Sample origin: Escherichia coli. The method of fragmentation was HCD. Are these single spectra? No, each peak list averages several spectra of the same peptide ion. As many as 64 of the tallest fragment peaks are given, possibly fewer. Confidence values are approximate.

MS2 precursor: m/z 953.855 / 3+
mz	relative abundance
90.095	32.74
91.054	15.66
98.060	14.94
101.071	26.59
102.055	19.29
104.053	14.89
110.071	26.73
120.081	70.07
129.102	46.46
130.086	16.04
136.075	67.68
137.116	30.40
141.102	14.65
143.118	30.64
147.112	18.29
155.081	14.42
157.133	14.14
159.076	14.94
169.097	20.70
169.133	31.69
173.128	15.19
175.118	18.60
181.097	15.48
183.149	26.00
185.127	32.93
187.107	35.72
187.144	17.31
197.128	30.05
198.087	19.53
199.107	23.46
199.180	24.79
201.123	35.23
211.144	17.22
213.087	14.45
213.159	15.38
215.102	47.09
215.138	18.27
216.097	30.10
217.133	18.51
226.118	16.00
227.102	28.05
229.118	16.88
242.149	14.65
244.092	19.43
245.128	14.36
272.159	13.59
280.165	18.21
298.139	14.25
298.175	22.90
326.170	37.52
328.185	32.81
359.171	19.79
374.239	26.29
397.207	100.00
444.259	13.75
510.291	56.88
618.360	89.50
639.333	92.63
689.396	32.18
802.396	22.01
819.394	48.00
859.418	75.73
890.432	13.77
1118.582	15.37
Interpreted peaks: [(147.112, "y1 +K"), (374.239, "y4 +GGI"), (618.360, "y6 +PF"), (689.396, "y7 +A"), (1118.582, "y11"), (130.086, "y1-NH3"), (129.102, "a2"), (272.159, "internal TGI"), (359.171, "internal PFGG"), (397.207, "internal EVAP"), (102.055, "E immonium"), (120.081, "F immonium"), (136.075, "Y immonium")]
First choice: VGEA[+42.0470]LEYGIVGINTGIISNEVAPFGGIK
Assignment confidence: about even, 60%